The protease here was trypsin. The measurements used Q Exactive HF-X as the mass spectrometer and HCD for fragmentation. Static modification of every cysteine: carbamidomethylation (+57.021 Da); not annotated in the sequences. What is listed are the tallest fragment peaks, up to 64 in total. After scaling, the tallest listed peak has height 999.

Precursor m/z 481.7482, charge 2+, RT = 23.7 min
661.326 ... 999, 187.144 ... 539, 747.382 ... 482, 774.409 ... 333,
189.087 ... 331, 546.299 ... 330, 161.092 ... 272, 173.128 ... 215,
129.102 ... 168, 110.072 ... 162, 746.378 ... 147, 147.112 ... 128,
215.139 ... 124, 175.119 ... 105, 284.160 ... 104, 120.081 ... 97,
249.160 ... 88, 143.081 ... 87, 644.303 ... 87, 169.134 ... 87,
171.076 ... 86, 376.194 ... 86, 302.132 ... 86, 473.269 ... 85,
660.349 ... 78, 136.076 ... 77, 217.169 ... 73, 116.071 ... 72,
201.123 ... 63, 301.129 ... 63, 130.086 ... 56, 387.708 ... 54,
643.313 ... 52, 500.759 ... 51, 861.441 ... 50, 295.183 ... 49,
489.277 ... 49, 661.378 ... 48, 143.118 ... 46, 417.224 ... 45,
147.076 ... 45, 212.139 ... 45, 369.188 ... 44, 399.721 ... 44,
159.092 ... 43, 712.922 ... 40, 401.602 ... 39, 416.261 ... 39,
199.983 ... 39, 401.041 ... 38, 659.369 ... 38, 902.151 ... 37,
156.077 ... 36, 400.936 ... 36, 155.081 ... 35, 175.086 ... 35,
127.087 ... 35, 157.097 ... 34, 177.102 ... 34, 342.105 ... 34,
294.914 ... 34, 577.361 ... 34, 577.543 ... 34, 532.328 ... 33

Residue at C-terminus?
That is arginine (R).

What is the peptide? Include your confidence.
TSLN[Deamidated]GINSR
Confidence: 99%

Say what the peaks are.
161.09: a2, 171.08: b2-H2O, 173.13: internal-SL-CO, 175.12: y1, 189.09: b2, 201.12: internal-SL, 284.16: b3-H2O, 376.19: y3, 387.71: y7++, 489.28: y4, 546.30: y5, 643.31: y6-H2O, 644.30: y6-NH3, 661.33: y6, 774.41: y7, 861.44: y8